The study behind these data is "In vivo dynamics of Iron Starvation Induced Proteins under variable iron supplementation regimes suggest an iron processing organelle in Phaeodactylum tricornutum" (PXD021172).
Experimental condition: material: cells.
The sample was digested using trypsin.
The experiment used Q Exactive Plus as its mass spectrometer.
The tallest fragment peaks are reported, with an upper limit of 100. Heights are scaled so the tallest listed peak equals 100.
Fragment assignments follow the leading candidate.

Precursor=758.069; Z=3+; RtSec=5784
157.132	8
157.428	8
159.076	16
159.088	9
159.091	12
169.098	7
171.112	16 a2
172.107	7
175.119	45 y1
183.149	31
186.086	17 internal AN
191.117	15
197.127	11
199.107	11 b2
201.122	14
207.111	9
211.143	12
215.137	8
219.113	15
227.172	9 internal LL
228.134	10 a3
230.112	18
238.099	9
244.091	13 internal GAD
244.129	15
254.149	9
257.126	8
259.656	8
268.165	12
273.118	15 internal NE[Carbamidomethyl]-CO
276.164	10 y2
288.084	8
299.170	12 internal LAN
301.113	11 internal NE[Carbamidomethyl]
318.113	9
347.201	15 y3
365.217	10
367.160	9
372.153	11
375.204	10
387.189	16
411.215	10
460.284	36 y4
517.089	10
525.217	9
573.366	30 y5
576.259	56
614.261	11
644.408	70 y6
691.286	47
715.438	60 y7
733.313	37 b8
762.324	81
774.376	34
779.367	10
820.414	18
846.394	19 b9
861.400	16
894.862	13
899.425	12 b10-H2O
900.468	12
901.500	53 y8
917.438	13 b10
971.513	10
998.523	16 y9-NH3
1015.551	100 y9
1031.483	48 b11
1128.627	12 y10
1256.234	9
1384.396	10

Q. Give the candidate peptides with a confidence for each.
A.
  TPGFSGADLANLLNE[Carbamidomethyl]AAILATR	90%

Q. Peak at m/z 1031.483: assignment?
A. The peak at m/z 1031.483 comes from b11, that is, the first 11 residues (TPGFSGADLAN), charge 1+.

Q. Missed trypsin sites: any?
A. No site was missed.

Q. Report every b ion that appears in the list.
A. b2, b8, b9, b10 and b11.

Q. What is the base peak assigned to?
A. m/z 1015.551 is due to y9, that is, the last 9 residues (NEAAILATR), charge 1+.